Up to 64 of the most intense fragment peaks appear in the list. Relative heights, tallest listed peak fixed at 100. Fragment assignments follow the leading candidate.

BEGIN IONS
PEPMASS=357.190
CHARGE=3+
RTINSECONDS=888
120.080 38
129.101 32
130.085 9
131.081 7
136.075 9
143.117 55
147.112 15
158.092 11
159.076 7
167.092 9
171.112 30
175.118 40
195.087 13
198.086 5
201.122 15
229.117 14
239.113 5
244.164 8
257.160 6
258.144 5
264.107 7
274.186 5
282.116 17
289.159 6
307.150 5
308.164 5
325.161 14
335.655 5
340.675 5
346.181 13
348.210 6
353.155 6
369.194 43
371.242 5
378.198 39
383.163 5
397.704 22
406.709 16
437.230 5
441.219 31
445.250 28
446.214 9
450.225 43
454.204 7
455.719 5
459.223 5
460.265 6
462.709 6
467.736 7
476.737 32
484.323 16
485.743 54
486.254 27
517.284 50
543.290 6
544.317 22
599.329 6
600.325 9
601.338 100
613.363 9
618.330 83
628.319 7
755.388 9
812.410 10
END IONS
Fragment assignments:
175.12  y1 +R
274.19  y2 +V
460.27  y3 +W
517.28  y4 +G
618.33  y5 +T
755.39  y6 +H
378.20  y6²⁺
812.41  y7 +G
406.71  y7²⁺
450.23  y8²⁺ +S
485.74  y9²⁺ +A
171.11  b2 +VA
258.14  b3 +S
158.09  y1-NH3
257.16  y2-NH3
600.33  y5-H2O
369.19  y6-H2O²⁺
397.70  y7-H2O²⁺
441.22  y8-H2O²⁺
476.74  y9-H2O²⁺
143.12  a2
131.08  int. AS-CO
159.08  int. AS
167.09  int. GH-CO
195.09  int. GH
239.11  int. HT
264.11  int. SGH-H2O
282.12  int. SGH
353.16  int. ASGH
383.16  int. SGHT
Plausible peptides:
1) VASGHTGWVR - firm
Mods: none; Molecular formula: C47H72N16O13; Source protein: Pleiotropic regulator 1 (plrg-1, G5EEL2); Neutral mass: 1068.548 Da

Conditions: The sample under study is from Caenorhabditis elegans. Experimental condition: material: embryos; treatment: heat stress (26 °C); extract: GFP-Trap immunoprecipitation. The proteins were cleaved with trypsin. Spectra from Orbitrap Exploris 480, fragmentation method HCD.